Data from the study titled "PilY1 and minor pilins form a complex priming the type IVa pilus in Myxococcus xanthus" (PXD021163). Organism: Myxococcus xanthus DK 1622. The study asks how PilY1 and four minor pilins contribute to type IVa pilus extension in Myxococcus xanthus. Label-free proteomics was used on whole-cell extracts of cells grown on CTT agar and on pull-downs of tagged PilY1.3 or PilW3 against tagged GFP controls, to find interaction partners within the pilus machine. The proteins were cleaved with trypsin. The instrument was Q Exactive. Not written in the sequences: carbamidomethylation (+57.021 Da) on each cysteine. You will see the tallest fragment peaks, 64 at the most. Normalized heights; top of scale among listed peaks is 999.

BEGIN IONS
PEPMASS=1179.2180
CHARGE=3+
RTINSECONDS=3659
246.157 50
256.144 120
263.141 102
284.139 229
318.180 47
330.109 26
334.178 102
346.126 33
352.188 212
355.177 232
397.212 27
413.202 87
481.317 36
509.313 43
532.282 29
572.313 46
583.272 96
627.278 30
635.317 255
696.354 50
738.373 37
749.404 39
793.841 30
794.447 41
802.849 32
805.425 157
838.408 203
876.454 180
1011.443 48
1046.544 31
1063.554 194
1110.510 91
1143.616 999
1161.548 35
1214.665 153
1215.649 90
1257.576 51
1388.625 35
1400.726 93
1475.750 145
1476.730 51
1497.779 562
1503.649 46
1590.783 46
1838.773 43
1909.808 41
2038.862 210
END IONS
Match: TEDLEGTQHVFMDTYAAEPWAPGLAGLPYEAR (confidence 99%)
PTMs: none | Chemical formula: C159H231N39O51S | Calculated monoisotopic mass: 3534.6402 Da | Bond coverage: 18 of 31 | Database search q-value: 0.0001
Assigned peaks:
ion	m/z
y2	246.16
internal PW-CO	256.14
internal PW	284.14
b3	346.13
internal PWA	355.18
internal PGLAGL	509.31
y11^2+	572.31
y5	635.32
y14^2+	749.40
b14-H2O^2+	793.84
b14^2+	802.85
y7	805.43
y8	876.45
b9	1011.44
y10	1046.54
b10	1110.51
y11	1143.62
y12	1214.67
b11	1257.58
b12	1388.63
y13	1400.73
y14	1497.78
b13	1503.65
b16	1838.77
b17	1909.81
b18	2038.86